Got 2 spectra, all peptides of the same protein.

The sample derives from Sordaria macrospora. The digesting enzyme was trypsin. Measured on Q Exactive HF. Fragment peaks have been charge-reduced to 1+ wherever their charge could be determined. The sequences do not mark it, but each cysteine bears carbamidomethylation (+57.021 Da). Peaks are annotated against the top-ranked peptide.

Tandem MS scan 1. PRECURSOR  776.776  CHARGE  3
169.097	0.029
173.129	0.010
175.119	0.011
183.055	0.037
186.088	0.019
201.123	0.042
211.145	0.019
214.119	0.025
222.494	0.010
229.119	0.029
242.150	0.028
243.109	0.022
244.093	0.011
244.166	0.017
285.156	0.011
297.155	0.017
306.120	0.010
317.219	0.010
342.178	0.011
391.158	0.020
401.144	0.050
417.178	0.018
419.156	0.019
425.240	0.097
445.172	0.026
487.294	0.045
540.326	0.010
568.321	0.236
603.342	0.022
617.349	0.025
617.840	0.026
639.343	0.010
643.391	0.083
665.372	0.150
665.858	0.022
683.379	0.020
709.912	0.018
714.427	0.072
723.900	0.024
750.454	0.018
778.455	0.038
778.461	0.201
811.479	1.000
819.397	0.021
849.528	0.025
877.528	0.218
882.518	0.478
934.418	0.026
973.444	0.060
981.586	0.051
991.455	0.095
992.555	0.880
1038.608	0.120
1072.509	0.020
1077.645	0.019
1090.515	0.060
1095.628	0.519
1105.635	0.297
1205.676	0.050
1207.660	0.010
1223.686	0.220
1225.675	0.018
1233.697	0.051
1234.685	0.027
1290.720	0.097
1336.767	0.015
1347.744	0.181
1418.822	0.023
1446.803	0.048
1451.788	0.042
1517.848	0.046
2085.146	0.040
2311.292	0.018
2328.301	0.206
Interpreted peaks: internal-AP 169.10 | internal-QG 186.09 | internal-DI-CO 201.12 | internal-PL 211.15 | internal-GGV 214.12 | internal-DI 229.12 | internal-IQ 242.15 | internal-QGG 243.11 | y2 244.17 | internal-GGVA 285.16 | internal-APAG 297.16 | internal-QGGV 342.18 | internal-PLVD 425.24 | y4 487.29 | a6 540.33 | b6 568.32 | y13-H2O++ 603.34 | b12++ 617.35 | y6 643.39 | b7 665.37 | b14-NH3++ 665.86 | y7 714.43 | b15++ 723.90 | b8 778.46 | y8 811.48 | a9 849.53 | b9 877.53 | y9 882.52 | y10 981.59 | b10 992.56 | y11 1038.61 | a11 1077.65 | y12 1095.63 | b11 1105.64 | y13-H2O 1205.68 | y13 1223.69 | b12 1233.70 | b13 1290.72 | y14 1336.77 | b14 1347.74 | a15 1418.82 | b15 1446.80 | y15 1451.79 | b16 1517.85 | b22 2085.15
Candidate: RPSVGAPLVDIQGGVAPAGVSRPK
Match confidence: very strong, 99%
Alternative assignments: none in contention

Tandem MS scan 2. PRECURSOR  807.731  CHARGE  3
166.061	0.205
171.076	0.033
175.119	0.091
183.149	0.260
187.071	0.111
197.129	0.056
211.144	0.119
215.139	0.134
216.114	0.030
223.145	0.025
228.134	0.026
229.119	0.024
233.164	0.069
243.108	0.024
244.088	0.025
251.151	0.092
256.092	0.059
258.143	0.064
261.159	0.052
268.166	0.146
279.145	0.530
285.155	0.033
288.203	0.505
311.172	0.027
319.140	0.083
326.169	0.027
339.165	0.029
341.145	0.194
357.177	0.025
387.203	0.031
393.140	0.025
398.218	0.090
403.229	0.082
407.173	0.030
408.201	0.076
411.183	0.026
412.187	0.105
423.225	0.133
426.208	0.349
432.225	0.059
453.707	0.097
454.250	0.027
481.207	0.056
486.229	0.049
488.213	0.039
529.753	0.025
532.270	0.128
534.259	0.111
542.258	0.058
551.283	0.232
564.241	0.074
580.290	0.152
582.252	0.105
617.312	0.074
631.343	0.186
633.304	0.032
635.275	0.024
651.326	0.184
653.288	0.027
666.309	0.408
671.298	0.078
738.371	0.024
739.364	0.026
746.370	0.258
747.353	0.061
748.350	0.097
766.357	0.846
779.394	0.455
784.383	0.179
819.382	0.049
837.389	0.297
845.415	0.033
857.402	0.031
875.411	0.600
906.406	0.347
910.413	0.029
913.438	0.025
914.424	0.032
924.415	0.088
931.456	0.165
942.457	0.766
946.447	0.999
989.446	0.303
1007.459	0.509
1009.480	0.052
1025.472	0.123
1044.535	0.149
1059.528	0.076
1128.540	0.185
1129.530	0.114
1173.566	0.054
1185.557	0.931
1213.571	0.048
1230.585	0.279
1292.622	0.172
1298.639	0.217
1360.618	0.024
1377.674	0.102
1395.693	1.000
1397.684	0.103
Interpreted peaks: y1 175.12 | a2 215.14 | internal-GNL 285.16 | y2 288.20 | internal-FGN 319.14 | y3 403.23 | b4-H2O 411.18 | internal-LFGN 432.23 | y4 532.27 | y5 631.34 | b6-H2O 653.29 | b6 671.30 | y6 746.37 | b7 784.38 | y7-H2O 857.40 | y7 875.41 | b8-H2O 913.44 | b8-NH3 914.42 | b8 931.46 | y8 946.45 | b9 1044.54 | y9 1059.53 | y10 1173.57 | y11-NH3 1213.57 | y11 1230.59 | y12-NH3 1360.62 | y12 1377.67
Candidate: EIGEQNIFLFGNLAEDVEDIR
Match confidence: strong, 90%
Alternative assignments: none in contention

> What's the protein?
Alpha-1,4 glucan phosphorylase (SMACR_09126, A0A8S8ZGG3).

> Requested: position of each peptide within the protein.
RPSVGAPLVDIQGGVAPAGVSRPK (15-38), EIGEQNIFLFGNLAEDVEDIR (757-777).

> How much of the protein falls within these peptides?
5% of the protein: 45 of 887 residues.